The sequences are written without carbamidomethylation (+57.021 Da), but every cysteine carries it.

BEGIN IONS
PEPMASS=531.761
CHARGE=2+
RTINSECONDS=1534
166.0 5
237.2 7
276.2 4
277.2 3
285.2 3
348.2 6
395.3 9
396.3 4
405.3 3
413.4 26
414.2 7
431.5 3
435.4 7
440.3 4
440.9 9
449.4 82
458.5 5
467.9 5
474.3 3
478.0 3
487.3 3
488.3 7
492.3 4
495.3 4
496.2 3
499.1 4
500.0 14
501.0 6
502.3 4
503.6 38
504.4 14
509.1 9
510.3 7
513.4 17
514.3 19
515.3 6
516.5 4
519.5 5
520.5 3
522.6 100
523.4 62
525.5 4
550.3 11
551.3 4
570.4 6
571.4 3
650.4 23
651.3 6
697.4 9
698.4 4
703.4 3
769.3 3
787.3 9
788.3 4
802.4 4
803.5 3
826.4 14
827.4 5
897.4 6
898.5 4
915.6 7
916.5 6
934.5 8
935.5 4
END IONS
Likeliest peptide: KFHHFEAF
Match confidence: confident, 99%
Runners-up: n/a
Explained intensity: 54% | Cleavages seen: 7 of 7 | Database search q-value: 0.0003 | Precursor neutral mass: 1061.507 Da | Termini: one end was not made by the enzyme | Order not fixed by the main ion series: none
Ions assigned: 237.2: y2; 276.2: b2; 348.2: y3-H2O; 395.3: b3-H2O; 413.4: b3; 449.4: b7 2+; 495.3: y4-H2O; 513.4: y4; 522.6: p-H2O 2+; 550.3: b4; 551.3: b4 iso1; 650.4: y5; 651.3: y5 iso1; 697.4: b5; 698.4: b5 iso1; 769.3: y6-H2O; 787.3: y6; 788.3: y6 iso1; 826.4: b6; 827.4: b6 iso1; 897.4: b7; 898.5: b7 iso1; 934.5: y7; 935.5: y7 iso1

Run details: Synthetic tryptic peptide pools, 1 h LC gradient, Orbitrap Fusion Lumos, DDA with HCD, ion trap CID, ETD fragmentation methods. Experimental condition: run type: standard; material: synthetic tryptic peptide pool. How were the ions fragmented? By CID. Fragment masses are of low resolution, good to about 0.5 m/z. The peptides are synthetic standards.